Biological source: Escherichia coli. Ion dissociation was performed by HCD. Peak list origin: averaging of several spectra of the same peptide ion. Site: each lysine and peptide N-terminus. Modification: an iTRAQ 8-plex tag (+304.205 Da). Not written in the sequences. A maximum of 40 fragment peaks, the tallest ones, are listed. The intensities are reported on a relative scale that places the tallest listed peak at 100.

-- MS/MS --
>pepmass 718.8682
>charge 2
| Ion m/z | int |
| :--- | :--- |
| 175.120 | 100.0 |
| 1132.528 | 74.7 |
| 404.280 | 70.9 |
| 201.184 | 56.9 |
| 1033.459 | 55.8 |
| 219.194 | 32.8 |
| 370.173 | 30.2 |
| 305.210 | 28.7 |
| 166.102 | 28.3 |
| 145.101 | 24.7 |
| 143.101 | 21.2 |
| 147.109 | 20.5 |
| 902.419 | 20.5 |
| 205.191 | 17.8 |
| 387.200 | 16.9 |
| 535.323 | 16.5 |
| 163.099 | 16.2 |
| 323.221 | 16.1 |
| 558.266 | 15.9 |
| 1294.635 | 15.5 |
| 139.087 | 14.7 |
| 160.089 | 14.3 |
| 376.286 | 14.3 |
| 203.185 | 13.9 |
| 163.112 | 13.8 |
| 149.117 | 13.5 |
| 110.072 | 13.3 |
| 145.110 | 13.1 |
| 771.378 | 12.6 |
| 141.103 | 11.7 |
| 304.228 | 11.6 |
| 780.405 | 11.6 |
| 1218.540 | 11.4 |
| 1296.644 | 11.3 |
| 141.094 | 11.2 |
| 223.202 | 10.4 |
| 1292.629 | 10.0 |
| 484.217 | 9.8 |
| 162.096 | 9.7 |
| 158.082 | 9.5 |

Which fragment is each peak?
175.120 = y1 +R, 387.200 = y3 +PD, 558.266 = y5 +GN, 771.378 = y7 +NV, 902.419 = y8 +M, 1033.459 = y9 +M, 404.280 = b1 +V, 535.323 = b2 +M, 780.405 = b4 +MN, 370.173 = y3-NH3, 484.217 = y4-NH3, 376.286 = a1, 305.210 = tag ion

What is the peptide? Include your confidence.
VMMNVGNPDR
ID confidence: 99%
Competing matches: -

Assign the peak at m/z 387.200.
m/z 387.200 = y3; the last 3 residues (PDR), charge 1+.

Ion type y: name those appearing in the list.
y1, y3, y5, y7, y8 and y9.

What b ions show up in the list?
b1, b2 and b4.

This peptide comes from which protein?
Phosphoenolpyruvate synthase (ppsA, P23538), residues 486 to 495.